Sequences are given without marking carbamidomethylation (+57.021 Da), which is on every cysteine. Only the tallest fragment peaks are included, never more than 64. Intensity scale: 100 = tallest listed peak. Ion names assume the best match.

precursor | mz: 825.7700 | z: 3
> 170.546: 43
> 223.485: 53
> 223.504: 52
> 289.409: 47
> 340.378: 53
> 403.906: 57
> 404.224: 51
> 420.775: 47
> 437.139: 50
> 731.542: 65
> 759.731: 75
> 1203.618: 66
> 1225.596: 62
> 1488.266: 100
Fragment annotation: 404.224 y4, 1203.618 y12
Leading candidate: KAHSDDPVPLLVSGNGIKQDASAR
Reliability: 60%
Other contenders: other, 40%
Measured neutral mass: 2474.288 Da

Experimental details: organism=Nitrososphaera viennensis EN76. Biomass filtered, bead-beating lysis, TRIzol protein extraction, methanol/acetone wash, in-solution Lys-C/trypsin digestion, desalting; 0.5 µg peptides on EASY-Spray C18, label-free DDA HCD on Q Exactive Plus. Recorded for this sample: strain: EN76; material: cells; treatment: copper limitation (TETA chelator); time: 13 days; extract: TRIzol protein extract. The enzyme used for digestion was trypsin. Acquisition instrument: Q Exactive Plus. Note that fragments of known charge are reported as if singly charged.